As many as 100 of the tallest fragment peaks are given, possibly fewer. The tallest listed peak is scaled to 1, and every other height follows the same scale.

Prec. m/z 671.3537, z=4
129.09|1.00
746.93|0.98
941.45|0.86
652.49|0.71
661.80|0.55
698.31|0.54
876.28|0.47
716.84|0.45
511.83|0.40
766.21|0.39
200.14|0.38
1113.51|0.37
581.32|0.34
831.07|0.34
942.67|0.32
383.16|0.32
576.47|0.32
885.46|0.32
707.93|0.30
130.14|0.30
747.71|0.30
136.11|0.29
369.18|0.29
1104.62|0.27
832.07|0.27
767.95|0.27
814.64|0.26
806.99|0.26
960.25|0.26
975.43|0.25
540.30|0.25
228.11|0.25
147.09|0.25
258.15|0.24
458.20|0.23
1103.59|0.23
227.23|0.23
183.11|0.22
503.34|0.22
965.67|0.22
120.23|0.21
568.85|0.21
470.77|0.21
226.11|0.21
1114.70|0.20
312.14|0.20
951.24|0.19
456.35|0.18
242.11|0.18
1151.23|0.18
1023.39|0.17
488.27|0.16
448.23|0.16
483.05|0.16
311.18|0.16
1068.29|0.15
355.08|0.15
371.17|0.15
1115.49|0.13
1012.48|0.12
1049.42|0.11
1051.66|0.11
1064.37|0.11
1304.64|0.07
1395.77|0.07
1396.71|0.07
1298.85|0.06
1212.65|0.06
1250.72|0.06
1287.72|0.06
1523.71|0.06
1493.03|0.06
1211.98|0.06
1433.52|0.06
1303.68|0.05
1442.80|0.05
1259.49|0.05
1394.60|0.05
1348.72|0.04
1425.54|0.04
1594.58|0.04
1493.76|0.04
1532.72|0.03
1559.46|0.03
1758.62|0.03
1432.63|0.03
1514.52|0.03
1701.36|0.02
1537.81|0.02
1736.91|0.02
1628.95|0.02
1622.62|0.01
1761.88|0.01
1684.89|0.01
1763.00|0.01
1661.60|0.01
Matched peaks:
- 540.30: y4
- 975.43: y8
- 488.27: y8++
- 1103.59: y10
- 1303.68: y12
- 1432.63: y13
- 716.84: y13++
- 766.21: y14++
- 831.07: y15++
- 1051.66: y19++
- 1151.23: y21++
- 767.95: y21+++
- 581.32: b5
- 383.16: b7++
- 448.23: b8++
- 511.83: b9++
- 576.47: b10++
- 1250.72: b11
- 258.15: y2-H2O
- 652.49: b6 or y12++
- 136.11: immonium Y
Suggested sequence: KRPQAALEQEVESLGAHLNAYTTR [high]
Mods: none
Elemental formula: C115H188N36O38
Precursor mass error: -1.1 ppm
Share of listed intensity explained: 28%
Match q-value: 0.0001
Stretches of unproven order: K1-P3, Q4-A5, A6-L7, S13-L14, G15-A16, H17-A20, Y21-R24

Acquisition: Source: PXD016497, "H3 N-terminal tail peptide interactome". Biological source: Xenopus laevis. The sample: material: egg extract; extract: biotinylated H3.3 N-terminal tail peptide pull-down, streptavidin beads. Protease for the digest: trypsin. Note that the data were acquired on Orbitrap Fusion with HCD fragmentation. MS2 resolution: low (0.5 m/z tolerance).